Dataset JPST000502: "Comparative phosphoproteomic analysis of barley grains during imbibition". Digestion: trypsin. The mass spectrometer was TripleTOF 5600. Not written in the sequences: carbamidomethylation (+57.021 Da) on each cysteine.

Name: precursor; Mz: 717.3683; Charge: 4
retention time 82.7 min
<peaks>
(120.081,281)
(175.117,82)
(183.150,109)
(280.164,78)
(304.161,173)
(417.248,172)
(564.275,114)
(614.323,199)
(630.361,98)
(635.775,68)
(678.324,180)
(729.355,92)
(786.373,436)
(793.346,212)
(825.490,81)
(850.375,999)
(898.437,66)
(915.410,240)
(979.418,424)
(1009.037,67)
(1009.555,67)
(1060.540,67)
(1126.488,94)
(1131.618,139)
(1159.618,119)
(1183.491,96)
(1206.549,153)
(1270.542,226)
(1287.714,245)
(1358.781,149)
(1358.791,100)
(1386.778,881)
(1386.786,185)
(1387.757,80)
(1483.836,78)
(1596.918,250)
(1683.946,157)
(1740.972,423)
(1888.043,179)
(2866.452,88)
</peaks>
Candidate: K[Trimethyl]VGYNPDKVPFVPISGFEGDNM[Oxidation]IER
Posterior probability: 0.45
Alternatives: KVGYNPDK[Trimethyl]VPFVPISGFEGDNM[Oxidation]IER (confidence 0.40)
Precursor neutral mass: 2865.444 Da
Fragment matches, assuming the first:
| m/z | ion |
|---|---|
| 120.081 | imm(F) |
| 175.117 | y1 |
| 304.161 | y2 |
| 417.248 | y3 |
| 564.275 | y4 |
| 614.323 | y5-CH4SO |
| 635.775 | y11++ |
| 678.324 | y5 |
| 729.355 | y6-CH4SO |
| 786.373 | y7-CH4SO |
| 793.346 | y6 |
| 850.375 | y7 |
| 979.418 | y8 |
| 1009.037 | b18++ |
| 1126.488 | y9 |
| 1206.549 | y11-CH4SO |
| 1270.542 | y11 |
| 1287.714 | b11 |
| 1358.781 | a12 |
| 1386.778 | b12 |
| 1483.836 | b13 |
| 1596.918 | b14 |
| 1683.946 | b15 |
| 1740.972 | b16 |
| 1888.043 | b17 |
| 2866.452 | p |